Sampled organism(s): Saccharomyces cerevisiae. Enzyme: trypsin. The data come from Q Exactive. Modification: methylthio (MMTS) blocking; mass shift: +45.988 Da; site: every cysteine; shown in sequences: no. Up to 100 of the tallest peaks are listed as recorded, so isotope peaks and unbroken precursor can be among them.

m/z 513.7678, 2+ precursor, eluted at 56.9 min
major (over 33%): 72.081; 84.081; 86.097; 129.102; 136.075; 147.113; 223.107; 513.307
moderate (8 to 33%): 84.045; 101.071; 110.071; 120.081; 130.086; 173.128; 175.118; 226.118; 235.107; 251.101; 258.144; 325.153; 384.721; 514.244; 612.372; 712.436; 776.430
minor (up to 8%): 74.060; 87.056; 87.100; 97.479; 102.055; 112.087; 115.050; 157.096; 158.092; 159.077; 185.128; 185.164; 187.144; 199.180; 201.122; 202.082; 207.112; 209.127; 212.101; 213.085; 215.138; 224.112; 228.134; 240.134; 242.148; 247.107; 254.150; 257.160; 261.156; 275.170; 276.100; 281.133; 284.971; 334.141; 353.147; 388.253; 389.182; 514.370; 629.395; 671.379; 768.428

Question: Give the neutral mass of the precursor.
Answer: The neutral mass is 1025.521 Da, from (m/z − 1.00728) × 2.

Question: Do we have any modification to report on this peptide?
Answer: Yes. Mods: oxidation on M3.

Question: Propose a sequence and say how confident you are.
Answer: SYM[Oxidation]QILQK - 0.99

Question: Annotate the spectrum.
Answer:
- 84.045: Q-NH3 immonium
- 84.081: K-NH3 immonium
- 86.097: L/I immonium
- 87.100: L/I immonium+i
- 101.071: Q immonium
- 129.102: y1-H2O
- 130.086: y1-NH3
- 136.075: Y immonium
- 147.113: y1
- 223.107: a2
- 224.112: a2+i
- 242.148: internal QI
- 251.101: b2
- 257.160: y2-H2O
- 258.144: y2-NH3
- 275.170: y2
- 276.100: internal M[Oxidation]Q
- 334.141: b3-CH4SO
- 388.253: y3
- 389.182: internal M[Oxidation]QI
- 612.372: y5-NH3
- 629.395: y5
- 712.436: y6-CH4SO
- 776.430: y6

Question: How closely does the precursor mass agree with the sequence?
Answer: Theory gives m/z 513.7681; the error is then -0.5 ppm.

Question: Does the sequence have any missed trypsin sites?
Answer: Missed sites: 0.

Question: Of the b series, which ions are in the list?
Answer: b2.

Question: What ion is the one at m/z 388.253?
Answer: Ion y3 is the peak at m/z 388.253: the last 3 residues (LQK), charge 1+.